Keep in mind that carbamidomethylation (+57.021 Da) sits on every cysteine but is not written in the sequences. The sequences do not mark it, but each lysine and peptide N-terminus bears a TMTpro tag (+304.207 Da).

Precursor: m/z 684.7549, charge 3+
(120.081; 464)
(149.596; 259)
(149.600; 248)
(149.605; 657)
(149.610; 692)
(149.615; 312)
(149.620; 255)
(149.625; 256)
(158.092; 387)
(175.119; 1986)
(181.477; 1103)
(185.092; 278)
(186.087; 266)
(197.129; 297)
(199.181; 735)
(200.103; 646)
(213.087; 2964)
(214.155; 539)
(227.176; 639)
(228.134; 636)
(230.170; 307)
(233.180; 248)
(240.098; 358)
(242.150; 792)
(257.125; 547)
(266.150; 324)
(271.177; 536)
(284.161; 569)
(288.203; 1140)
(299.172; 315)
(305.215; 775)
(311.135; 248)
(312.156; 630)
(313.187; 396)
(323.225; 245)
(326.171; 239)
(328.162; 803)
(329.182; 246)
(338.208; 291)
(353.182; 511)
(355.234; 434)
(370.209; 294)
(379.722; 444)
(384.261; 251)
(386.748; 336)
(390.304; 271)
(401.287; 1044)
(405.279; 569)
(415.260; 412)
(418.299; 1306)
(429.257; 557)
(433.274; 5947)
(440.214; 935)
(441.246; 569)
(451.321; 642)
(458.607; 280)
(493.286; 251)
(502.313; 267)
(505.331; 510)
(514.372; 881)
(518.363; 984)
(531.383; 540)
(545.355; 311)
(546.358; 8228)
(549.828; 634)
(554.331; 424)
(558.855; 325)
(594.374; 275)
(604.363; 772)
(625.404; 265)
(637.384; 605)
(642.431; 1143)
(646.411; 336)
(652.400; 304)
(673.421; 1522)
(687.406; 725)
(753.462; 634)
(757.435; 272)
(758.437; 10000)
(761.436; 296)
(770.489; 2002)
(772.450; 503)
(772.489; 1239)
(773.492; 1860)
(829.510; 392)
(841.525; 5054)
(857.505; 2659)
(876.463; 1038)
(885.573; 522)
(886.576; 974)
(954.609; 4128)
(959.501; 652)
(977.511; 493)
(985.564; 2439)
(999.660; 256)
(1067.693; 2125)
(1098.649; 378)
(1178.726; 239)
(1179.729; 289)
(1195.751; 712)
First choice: QLPDVQLLAQQLLLR (confidence 99%)
Formula: C87[13C]7H163N23[15N]2O25
Theoretical neutral mass: 2051.2428 Da
Mass error: +0.1 ppm
Share of listed intensity explained: 70%
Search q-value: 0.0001
From protein: Prostaglandin G/H synthase 1 (Ptgs1, P22437)
Protein positions: 172-186
Protein's organism: Mus musculus
Residues whose order the peaks leave open: P3-D4
Fragment ions:
b4 758.437
b2 546.358
b1 433.274
y7 841.525
y8 954.609
int(PD) 213.087
b5 857.505
b6 985.564
y9 1067.693
y6 770.489
y1 175.119
y5 642.431
y2 288.203
y3 401.287
a2 518.363
int(PDVQ) 440.214
y4 514.372
int(AQQ) 328.162
int(QL) 242.150
cleaved tag 305.215
int(LL-CO) 199.181
y10 1195.751
int(AQ) 200.103
int(LL) 227.176
int(VQ) 228.134
y6-NH3 753.462
int(PDV) 312.156
int(LAQQ) 441.246
a1 405.279
int(QQ) 257.125
int(QL-CO) 214.155
y2-NH3 271.177
int(QLL) 355.234
int(LAQ) 313.187
a5 829.510
y1-NH3 158.092
b7 1098.649
int(QQL) 370.209
y10-NH3 isotope 1179.729
int(PD-CO) 185.092
b3-H2O 625.404
y3-NH3 384.261
int(LPD) 326.171
y10-NH3 1178.726

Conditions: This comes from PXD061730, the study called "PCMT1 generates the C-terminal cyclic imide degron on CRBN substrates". The study covers Homo sapiens and Mus musculus. Urea lysis, reduction and alkylation, methanol-chloroform precipitation, Lys-C/trypsin digestion, TMTpro 16-plex labelling, high-pH reverse-phase fractionation into 20 pooled fractions, LC-MS/MS on an Orbitrap Eclipse. Digestion of the proteins employed trypsin. Fragmentation was carried out by HCD, with Orbitrap Eclipse as the instrument.